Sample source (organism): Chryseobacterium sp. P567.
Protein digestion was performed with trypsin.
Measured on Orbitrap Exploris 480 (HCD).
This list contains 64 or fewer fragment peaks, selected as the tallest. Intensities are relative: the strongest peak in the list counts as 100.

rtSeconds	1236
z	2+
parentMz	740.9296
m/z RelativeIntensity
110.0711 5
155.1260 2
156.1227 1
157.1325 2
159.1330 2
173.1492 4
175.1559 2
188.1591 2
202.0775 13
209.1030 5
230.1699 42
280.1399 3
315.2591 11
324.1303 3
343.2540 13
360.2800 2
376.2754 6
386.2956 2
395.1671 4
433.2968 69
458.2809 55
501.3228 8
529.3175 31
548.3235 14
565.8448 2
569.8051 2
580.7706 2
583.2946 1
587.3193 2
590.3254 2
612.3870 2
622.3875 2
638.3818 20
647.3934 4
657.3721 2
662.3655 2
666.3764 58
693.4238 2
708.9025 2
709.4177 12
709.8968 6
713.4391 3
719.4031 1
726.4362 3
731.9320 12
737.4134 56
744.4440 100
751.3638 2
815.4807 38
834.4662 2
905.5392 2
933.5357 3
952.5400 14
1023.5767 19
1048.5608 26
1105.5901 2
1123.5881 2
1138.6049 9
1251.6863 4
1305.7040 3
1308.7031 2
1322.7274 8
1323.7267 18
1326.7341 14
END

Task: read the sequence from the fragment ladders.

The precursor appears at m/z 740.9296 with charge 2+; its neutral mass is 1479.845 Da.

Stepping through the y ions from the C-terminus, beginning from water plus a proton (19.018):
y1 376.2754: +357.2576 = K(+229.16)
y2 433.2968: +57.0214 = G
y3 548.3235: +115.0267 = D
y4 647.3934: +99.0699 = V
y5 744.4440: +97.0506 = P
y6 815.4807: +71.0367 = A
y7 952.5400: +137.0593 = H
y8 1023.5767: +71.0367 = A
y9 1138.6049: +115.0282 = D
Taking the last y ion from MH+ leaves 342.25 = L/I with the terminal +229.16

From the N-terminus, the b series, with one proton (1.007) as its origin:
b1 343.2540: +342.2467 = L/I with the terminal +229.16
b2 458.2809: +115.0269 = D
b3 529.3175: +71.0366 = A
b4 666.3764: +137.0589 = H
b5 737.4134: +71.0370 = A
b6 834.4662: +97.0528 = P
b7 933.5357: +99.0695 = V
b8 1048.5608: +115.0251 = D
b9 1105.5901: +57.0293 = G
Delta mass, final b ion to full peptide (MH+ minus water): 357.25 = K(+229.16)

The matched sequence, (tmt)-IDAHAPVDGK(tmt), has a theoretical mass of 1479.845 Da. Caveat: nothing in these steps tells L from I.

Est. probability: 0.99
Fragment matches: 110.07 -> immonium H, 209.10 -> internal AH, 230.17 -> tag ion, 280.14 -> internal AHA, 315.26 -> a1, 324.13 -> internal DAH, 343.25 -> b1, 376.28 -> y1, 395.17 -> internal DAHA, 433.30 -> y2, 458.28 -> b2, 501.32 -> a3, 529.32 -> b3, 548.32 -> y3, 569.81 -> y9++, 638.38 -> a4, 647.39 -> y4, 666.38 -> b4, 709.42 -> a5, 719.40 -> b5-H2O, 726.44 -> y5-H2O, 737.41 -> b5, 744.44 -> y5, 815.48 -> y6, 834.47 -> b6, 905.54 -> a7, 933.54 -> b7, 952.54 -> y7, 1023.58 -> y8, 1048.56 -> b8, 1105.59 -> b9, 1138.60 -> y9